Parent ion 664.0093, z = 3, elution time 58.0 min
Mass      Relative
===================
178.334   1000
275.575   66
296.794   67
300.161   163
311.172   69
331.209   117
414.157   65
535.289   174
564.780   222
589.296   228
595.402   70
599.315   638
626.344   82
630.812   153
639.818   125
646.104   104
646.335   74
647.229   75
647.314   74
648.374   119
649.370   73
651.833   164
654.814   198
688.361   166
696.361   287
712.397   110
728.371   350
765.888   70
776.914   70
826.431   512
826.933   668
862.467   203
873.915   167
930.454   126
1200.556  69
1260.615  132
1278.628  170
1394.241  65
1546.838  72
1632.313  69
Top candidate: [-17.0265]-QNLPVLDVPEDVVEEGVR (0.90)
Calculated monoisotopic mass: 1989.0055 Da
Mass error: +0.3 ppm
Share of listed intensity explained: 38%
Bond coverage: 7 of 17
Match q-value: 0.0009
Protein match: Transketolase (tkt, P66962)
Protein positions: 520-537
Protein's organism: Staphylococcus aureus
Measured neutral mass: 1989.006 Da
Fragment matches: y(3)+ (331.21), y(5)+ (589.30), y(6)+ (688.36), y(10)++ (564.78), y(13)++ (728.37), y(15)++ (826.43), b(5)+ (535.29), b(6)+ (648.37), b(8)+ (862.47), a(3)+ (311.17), y(15)++ M+1 (826.93)

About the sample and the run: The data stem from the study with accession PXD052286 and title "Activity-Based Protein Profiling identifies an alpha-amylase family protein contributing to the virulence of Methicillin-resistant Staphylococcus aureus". The sample originates from Staphylococcus aureus. Sample details: strain: USA300 JE2; material: cells; medium: tryptic soy agar with 100 mM MgCl2; time: 24 h growth; extract: streptavidin enrichment of probe-labelled proteins. Protease: trypsin. Spectra from LTQ Orbitrap, fragmentation method CID.